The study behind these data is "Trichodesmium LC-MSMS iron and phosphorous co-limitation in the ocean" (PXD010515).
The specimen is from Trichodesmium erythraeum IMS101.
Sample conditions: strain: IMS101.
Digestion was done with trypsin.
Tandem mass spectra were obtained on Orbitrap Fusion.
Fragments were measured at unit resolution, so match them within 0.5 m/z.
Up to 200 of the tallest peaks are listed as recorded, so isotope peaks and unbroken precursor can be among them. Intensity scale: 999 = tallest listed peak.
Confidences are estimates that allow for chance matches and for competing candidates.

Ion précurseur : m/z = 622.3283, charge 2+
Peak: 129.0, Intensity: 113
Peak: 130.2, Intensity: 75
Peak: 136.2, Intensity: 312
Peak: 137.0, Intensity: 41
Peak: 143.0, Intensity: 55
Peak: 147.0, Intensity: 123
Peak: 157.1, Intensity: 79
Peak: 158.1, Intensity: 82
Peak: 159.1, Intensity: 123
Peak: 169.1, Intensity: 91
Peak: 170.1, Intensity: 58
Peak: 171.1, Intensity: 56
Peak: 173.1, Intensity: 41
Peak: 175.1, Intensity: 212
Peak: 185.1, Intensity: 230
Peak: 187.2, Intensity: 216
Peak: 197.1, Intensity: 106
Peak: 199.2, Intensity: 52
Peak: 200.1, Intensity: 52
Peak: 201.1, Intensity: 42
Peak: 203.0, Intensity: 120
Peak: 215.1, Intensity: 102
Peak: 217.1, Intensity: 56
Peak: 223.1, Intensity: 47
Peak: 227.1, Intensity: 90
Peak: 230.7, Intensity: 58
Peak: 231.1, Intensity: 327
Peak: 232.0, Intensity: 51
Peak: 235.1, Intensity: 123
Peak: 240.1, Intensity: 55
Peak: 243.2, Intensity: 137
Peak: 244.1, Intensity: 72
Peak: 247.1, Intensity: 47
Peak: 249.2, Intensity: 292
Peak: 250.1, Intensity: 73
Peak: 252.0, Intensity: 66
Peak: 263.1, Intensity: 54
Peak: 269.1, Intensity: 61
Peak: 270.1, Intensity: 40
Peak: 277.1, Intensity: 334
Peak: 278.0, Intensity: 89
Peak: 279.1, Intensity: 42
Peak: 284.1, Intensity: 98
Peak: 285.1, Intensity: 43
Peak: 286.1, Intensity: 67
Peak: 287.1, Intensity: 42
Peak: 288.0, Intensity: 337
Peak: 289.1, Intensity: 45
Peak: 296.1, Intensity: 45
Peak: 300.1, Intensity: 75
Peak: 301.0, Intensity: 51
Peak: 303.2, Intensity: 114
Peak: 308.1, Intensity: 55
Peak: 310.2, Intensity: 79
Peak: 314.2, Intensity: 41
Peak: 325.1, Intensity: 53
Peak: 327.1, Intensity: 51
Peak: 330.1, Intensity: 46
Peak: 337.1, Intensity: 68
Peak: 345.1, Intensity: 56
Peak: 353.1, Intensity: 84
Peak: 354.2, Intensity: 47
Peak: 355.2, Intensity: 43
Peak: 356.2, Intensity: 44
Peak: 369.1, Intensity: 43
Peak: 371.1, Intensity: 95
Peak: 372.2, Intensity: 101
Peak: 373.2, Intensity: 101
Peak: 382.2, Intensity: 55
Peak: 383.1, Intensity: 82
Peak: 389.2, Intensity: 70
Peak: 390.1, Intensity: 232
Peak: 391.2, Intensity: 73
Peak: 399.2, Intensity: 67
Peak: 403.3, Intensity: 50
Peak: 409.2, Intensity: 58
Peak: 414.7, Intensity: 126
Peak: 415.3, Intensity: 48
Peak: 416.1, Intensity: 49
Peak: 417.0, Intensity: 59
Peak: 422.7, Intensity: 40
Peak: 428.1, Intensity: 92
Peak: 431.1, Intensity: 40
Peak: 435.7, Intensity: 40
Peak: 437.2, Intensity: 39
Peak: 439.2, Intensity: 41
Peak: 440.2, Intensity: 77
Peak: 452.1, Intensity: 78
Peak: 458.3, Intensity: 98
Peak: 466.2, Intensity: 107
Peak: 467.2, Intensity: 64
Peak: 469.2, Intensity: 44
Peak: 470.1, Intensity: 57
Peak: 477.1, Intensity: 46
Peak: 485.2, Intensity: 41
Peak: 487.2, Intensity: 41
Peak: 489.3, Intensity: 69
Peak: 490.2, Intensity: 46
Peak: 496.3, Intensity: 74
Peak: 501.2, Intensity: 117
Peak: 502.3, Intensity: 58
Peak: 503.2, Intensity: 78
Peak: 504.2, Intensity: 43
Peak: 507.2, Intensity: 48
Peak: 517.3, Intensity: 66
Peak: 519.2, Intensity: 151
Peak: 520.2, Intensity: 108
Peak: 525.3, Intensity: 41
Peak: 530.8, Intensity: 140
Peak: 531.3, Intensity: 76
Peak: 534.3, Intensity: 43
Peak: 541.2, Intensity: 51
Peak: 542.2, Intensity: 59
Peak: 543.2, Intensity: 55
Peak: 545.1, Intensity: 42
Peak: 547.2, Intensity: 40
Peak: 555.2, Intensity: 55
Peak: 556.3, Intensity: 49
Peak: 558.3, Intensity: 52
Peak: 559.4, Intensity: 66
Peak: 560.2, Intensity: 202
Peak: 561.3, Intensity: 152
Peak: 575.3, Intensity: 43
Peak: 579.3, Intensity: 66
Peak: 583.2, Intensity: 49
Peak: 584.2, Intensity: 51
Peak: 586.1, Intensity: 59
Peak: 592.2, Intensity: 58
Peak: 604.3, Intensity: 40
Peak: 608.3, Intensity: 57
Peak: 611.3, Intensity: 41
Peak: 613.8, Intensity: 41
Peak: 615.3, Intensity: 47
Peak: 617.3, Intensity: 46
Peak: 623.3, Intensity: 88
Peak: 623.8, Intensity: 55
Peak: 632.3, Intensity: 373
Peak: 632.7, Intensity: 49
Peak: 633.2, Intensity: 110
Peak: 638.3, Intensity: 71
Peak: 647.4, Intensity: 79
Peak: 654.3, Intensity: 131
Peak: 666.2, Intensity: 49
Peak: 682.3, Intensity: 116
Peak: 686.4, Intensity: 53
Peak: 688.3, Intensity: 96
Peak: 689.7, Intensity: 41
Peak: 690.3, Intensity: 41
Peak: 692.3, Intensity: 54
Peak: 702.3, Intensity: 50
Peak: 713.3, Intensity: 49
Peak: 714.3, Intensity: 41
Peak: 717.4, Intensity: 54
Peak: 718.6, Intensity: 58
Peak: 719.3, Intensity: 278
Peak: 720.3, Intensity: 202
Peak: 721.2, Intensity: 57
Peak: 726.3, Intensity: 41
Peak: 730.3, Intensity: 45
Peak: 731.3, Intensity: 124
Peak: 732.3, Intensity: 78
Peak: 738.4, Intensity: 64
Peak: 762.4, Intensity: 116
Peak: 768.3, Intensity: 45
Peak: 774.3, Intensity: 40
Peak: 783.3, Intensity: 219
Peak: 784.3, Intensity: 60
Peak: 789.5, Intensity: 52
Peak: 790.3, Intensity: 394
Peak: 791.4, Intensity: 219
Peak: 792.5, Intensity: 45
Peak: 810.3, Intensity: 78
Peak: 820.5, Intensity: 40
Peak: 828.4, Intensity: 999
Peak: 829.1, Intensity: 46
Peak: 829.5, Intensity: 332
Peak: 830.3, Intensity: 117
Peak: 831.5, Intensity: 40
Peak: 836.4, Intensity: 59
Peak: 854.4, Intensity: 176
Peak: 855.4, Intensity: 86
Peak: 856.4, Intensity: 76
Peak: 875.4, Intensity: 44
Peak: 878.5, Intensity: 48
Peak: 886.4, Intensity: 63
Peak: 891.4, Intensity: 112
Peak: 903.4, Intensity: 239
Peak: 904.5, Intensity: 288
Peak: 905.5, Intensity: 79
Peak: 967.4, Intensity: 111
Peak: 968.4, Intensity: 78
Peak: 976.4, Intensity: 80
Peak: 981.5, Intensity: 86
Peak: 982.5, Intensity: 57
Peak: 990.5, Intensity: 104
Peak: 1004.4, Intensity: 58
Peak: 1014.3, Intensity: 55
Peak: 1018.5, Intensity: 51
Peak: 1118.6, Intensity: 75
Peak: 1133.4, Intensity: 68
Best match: YLLAGM(ox)LYQR
Est. probability: 0.90
Modified residues: oxidation on M6; Chemical formula: C57H90N14O15S; Precursor error: -0.8 ppm; Matched intensity: 13%; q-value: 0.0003; Protein: Methyltransferase type 11 (Tery_3753, Q10Y69); Position in protein: 1644-1653; Precursor neutral mass: 1242.642 Da; Residues the ladder does not order: Y1-L2
Annotated peaks: y1-NH3 (158.1); y1 (175.1); a2 (249.2); b2 (277.1); y2-NH3 (286.1); y2 (303.2); b3-H2O (372.2); b3 (390.1); b3 isotope (391.2); y3 (466.2); y4 (579.3); y5 (726.3); y6 (783.3); y6 isotope (784.3); y7 (854.4); y7 isotope (855.4); y8 (967.4); y8 isotope (968.4)